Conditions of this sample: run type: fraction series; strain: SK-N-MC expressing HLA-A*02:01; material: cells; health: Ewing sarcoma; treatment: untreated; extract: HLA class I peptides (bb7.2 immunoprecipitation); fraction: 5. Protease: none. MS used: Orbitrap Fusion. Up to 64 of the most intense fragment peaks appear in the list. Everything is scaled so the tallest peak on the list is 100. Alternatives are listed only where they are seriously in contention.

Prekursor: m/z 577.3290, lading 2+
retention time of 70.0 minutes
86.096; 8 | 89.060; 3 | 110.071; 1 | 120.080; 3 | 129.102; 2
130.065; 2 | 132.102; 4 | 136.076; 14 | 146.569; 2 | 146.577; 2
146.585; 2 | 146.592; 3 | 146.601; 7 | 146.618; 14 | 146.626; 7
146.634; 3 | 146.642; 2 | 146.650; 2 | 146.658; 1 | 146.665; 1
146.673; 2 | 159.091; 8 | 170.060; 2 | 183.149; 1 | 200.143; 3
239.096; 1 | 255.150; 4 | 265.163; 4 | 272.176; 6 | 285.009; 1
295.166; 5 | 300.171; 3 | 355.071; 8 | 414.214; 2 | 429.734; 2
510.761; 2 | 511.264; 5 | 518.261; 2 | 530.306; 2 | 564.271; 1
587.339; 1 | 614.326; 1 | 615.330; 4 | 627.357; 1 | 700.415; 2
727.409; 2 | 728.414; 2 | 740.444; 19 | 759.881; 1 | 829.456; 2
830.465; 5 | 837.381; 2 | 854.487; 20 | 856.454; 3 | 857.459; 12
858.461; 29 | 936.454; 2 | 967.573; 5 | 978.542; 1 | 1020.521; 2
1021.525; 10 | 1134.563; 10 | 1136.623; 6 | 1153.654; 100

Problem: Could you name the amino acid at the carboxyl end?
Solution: Leucine or isoleucine, i.e. L/I.

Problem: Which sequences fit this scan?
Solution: WLNPIQRNL
ID confidence: very high, 99%

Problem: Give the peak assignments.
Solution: 132.102 y1 +L, 530.306 y4 +QRN, 740.444 y6 +PI, 854.487 y7 +N, 967.573 y8 +L, 300.171 b2 +WL, 414.214 b3 +N, 511.264 b4 +P, 272.176 a2, 1153.654 parent, 86.096 imm. L/I, 159.091 imm. W

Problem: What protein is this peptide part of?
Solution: Zinc finger protein 28 homolog (ZFP28, Q8NHY6), residues 119 to 127.

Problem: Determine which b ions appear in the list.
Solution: b2, b3 and b4.